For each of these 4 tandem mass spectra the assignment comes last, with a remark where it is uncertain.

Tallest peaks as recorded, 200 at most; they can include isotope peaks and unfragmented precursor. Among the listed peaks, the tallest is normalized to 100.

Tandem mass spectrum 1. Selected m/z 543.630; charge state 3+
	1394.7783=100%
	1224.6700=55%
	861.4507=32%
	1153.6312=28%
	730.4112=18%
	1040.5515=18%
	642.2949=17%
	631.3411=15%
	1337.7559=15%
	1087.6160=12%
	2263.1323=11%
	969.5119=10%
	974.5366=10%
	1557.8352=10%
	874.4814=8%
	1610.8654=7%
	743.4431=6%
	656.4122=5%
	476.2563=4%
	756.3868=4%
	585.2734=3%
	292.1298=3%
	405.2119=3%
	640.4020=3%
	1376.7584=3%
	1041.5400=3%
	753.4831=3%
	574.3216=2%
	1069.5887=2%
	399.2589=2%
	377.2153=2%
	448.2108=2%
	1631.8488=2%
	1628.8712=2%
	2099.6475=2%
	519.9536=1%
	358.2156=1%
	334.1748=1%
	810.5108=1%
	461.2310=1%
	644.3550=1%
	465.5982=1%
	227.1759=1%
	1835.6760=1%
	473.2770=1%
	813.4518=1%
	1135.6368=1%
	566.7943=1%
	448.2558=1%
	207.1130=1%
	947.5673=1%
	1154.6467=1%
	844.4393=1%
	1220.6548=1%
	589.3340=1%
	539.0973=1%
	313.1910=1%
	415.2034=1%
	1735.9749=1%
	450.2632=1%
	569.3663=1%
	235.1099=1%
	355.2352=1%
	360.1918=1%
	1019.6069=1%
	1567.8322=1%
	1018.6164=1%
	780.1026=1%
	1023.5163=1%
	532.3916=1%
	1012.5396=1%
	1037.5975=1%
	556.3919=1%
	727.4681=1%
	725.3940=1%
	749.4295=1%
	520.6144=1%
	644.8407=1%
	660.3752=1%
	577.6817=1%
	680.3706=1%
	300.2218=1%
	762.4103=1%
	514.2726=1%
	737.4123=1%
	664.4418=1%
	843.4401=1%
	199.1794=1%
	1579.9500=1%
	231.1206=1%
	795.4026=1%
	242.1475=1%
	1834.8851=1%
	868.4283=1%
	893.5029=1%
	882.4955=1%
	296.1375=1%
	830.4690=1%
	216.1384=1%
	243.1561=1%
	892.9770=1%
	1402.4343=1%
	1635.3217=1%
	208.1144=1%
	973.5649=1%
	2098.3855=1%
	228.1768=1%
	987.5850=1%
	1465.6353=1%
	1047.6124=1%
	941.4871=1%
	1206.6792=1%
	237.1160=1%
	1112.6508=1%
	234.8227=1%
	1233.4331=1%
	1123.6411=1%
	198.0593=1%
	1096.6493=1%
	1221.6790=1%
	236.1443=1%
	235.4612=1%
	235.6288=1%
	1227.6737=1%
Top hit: AYGLALAK[+86.0368]LGHASDR, 90%
Calculated mass: 1627.8682 Da; Intensity explained: 60%; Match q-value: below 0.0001; Source protein: Transketolase (Tkt, P40142); Residues the ladder does not order: K8-L9, A12-R15
Fragment annotation: 207.11 is a(2), 208.11 is a(2) M+1, 235.11 is b(2), 292.13 is b(3), 296.14 is internal-HAS, 334.17 is internal-YGL, 355.24 is internal-GLAL, 377.22 is a(4), 399.26 is internal-LAK[+86.0368], 405.21 is b(4), 448.21 is y(4), 448.26 is a(5), 465.60 is y(13) 3+, 476.26 is b(5), 519.95 is y(14) 3+, 585.27 is y(5), 589.33 is b(6), 642.29 is y(6), 660.38 is b(7), 969.51 is y(8), 987.59 is b(9), 1023.52 is y(9)-NH3, 1040.55 is y(9), 1153.63 is y(10), 1224.67 is y(11), 1337.76 is y(12), 1376.76 is y(13)-H2O, 1394.78 is y(13), 1557.84 is y(14), 1628.87 is precursor

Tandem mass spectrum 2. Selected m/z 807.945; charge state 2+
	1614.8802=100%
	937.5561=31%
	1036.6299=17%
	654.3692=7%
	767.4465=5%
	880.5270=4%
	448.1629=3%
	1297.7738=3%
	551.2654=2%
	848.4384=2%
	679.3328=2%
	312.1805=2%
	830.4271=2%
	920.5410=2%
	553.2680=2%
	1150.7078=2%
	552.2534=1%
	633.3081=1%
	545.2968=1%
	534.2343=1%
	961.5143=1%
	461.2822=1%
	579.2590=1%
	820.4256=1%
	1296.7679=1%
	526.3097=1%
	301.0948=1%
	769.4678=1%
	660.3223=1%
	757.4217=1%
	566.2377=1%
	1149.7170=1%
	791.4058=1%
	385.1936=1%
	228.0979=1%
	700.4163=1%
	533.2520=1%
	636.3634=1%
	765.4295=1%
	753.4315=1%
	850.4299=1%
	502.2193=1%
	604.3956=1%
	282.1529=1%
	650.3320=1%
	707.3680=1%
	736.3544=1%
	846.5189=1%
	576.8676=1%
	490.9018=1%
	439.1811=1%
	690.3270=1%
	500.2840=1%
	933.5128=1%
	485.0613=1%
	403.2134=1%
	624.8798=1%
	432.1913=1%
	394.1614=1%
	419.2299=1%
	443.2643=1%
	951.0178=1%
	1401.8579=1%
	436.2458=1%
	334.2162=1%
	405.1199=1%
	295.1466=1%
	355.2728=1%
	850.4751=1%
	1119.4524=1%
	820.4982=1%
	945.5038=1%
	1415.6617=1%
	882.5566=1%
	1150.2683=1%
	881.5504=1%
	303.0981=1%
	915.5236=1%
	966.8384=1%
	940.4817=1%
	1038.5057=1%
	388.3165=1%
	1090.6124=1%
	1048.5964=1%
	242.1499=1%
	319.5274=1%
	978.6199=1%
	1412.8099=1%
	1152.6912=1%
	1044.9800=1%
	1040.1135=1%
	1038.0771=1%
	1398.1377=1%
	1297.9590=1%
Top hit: GC[+57.0215]TFLVGLIQK[+86.0368]HR, 90%
Calculated mass: 1613.8712 Da; Intensity explained: 79%; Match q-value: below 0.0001; Residues the ladder does not order: G1-T3, H12-R13
Fragment annotation: 242.15 is internal-IQ, 295.15 is y(2)-NH3, 301.09 is b(3)-H2O, 312.18 is y(2), 448.16 is b(4)-H2O, 526.31 is y(3), 551.27 is a(5), 579.26 is b(5), 654.37 is y(4), 660.32 is b(6)-H2O, 767.45 is y(5), 830.43 is b(8)-H2O, 848.44 is b(8), 880.53 is y(6), 920.54 is y(7)-NH3, 937.56 is y(7), 961.51 is b(9), 1036.63 is y(8), 1149.72 is y(9), 1296.77 is y(10), 1614.88 is precursor

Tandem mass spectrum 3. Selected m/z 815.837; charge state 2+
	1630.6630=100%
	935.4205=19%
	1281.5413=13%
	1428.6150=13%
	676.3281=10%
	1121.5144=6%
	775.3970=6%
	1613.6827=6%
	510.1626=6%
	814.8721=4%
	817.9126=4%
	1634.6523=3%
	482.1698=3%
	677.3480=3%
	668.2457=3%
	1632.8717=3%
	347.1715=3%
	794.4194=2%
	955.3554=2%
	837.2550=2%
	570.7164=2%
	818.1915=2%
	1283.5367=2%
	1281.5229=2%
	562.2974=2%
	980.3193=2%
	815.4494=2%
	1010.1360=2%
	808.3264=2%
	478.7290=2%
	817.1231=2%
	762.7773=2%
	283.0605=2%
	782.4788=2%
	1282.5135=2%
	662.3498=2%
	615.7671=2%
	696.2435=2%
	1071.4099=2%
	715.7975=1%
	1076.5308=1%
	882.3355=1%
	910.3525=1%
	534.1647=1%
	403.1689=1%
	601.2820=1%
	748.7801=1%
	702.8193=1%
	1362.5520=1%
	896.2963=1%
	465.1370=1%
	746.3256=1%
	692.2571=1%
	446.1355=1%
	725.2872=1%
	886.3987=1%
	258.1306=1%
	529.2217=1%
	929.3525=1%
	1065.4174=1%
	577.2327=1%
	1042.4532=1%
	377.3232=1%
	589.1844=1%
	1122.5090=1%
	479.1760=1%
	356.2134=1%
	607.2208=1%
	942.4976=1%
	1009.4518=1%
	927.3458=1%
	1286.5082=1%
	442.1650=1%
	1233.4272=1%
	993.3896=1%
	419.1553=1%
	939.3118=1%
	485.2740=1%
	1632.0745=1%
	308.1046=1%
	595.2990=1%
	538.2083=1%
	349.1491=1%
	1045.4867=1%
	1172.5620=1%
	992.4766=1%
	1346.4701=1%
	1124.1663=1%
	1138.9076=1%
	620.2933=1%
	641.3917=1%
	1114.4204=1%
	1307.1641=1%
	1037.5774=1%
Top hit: SDFC[+57.0215]WC[+57.0215]VDK[+86.0368]DGR, 90%
Calculated mass: 1629.6552 Da; Intensity explained: 61%; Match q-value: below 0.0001; Residues the ladder does not order: S1-D2, D8-K9, D10-R12
Fragment annotation: 347.17 is y(3), 482.17 is a(4), 510.16 is b(4), 676.33 is y(5), 696.24 is b(5), 775.40 is y(6), 935.42 is y(7), 955.36 is b(7), 1121.51 is y(8), 1122.51 is y(8) M+1, 1281.54 is y(9), 1428.62 is y(10), 1630.66 is precursor

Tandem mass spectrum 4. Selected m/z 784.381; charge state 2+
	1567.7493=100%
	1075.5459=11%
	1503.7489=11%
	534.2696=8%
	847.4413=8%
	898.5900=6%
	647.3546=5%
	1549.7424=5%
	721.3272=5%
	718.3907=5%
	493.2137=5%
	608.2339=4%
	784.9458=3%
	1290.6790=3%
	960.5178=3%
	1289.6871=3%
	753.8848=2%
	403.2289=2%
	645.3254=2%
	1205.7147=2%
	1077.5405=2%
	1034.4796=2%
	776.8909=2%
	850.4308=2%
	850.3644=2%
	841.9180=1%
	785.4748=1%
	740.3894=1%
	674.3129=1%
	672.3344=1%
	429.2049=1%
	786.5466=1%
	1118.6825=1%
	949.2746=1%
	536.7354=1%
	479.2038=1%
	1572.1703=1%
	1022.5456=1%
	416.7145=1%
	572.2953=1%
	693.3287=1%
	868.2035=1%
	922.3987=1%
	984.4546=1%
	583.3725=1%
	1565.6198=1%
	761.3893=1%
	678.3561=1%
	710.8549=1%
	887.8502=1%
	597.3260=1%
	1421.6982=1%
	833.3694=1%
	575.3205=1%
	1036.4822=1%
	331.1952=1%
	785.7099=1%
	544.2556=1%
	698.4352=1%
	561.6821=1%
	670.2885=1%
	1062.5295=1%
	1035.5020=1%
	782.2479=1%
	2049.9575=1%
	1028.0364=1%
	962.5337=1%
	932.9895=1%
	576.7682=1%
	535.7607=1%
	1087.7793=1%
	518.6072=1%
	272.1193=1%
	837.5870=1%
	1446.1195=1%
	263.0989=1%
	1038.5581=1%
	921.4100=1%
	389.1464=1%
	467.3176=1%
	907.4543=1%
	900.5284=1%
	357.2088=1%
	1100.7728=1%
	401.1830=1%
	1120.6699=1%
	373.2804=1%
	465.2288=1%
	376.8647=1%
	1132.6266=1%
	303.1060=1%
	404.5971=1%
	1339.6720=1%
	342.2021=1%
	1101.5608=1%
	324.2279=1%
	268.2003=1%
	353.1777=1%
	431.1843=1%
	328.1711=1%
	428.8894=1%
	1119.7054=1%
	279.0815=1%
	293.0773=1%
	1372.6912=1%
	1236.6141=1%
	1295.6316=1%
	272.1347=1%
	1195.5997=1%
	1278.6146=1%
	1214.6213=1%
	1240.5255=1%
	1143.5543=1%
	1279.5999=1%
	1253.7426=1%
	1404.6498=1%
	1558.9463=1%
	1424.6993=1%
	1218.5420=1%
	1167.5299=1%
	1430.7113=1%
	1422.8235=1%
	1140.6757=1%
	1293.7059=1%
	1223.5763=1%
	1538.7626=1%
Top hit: M[+15.9949]MK[+86.0368]DLEALMLDR, 55% or MM[+15.9949]K[+86.0368]DLEALMLDR, 30%
The peaks do not settle the modification site.
Source protein: Phosphoglucomutase-1 (Pgm1, Q9D0F9)
Fragment annotation for the first candidate: 272.13 is y(2)-H2O, 279.08 is b(2), 403.23 is y(3), 493.21 is b(3), 534.27 is y(4), 572.30 is internal-K[+86.0368]DLE, 608.23 is b(4), 647.35 is y(5), 693.33 is a(5), 710.85 is y(11) 2+, 718.39 is y(6), 721.33 is b(5), 847.44 is y(7), 850.36 is b(6), 921.41 is b(7), 960.52 is y(8), 1034.48 is b(8), 1075.55 is y(9), 1214.62 is b(10)-CH4SO, 1278.61 is b(10), 1289.69 is y(10), 1567.75 is precursor

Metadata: Species: Mus musculus. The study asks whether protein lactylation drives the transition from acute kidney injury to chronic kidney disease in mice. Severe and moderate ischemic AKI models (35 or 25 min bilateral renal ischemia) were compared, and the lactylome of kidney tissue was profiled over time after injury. For digestion, trypsin was used. Mass spectrometer used: timsTOF Pro. Where isotope peaks gave a fragment's charge, it was converted to its singly charged m/z.